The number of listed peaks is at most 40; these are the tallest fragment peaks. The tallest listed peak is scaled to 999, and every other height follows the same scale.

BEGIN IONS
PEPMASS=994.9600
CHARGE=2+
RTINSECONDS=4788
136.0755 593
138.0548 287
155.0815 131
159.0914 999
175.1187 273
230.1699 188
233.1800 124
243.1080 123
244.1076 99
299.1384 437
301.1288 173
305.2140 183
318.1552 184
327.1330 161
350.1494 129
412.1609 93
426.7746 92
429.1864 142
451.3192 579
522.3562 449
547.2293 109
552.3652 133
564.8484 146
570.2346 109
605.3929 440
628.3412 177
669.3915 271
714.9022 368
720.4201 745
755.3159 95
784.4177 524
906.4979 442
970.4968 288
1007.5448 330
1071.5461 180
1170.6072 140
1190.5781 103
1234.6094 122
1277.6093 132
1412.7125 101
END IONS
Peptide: YYWGGQYTWDM(+15.99)AK(+304.21) (confidence 0.99)
Mods: oxidation on M11 and a TMTpro tag on K13; Monoisotopic mass: 1987.9099 Da; Mass error: -2.3 ppm; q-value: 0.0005; Source protein: Fibrinogen beta chain (FGB, P02675); Position in protein: 446-458; Organism: Homo sapiens; Order taken from the database: W3-G4, G5-Q6
What each peak is:
m/z 136.0755: imm(Y)
m/z 159.0914: imm(W)
m/z 243.1080: internal GGQ
m/z 244.1076: internal WG
m/z 299.1384: a2
m/z 301.1288: internal WGG
m/z 305.2140: intact tag
m/z 327.1330: b2
m/z 350.1494: internal YW
m/z 429.1864: internal WGGQ
m/z 451.3192: y1
m/z 522.3562: y2
m/z 570.2346: b4
m/z 605.3929: y3-CH4SO
m/z 669.3915: y3
m/z 720.4201: y4-CH4SO
m/z 755.3159: b6
m/z 784.4177: y4
m/z 906.4979: y5-CH4SO
m/z 970.4968: y5
m/z 1007.5448: y6-CH4SO
m/z 1071.5461: y6
m/z 1170.6072: y7-CH4SO
m/z 1234.6094: y7
m/z 1412.7125: y10-CH4SO

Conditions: The sample originates from Homo sapiens. Protease for the digest: trypsin. Note that the data were acquired on Orbitrap Exploris 480 with HCD fragmentation.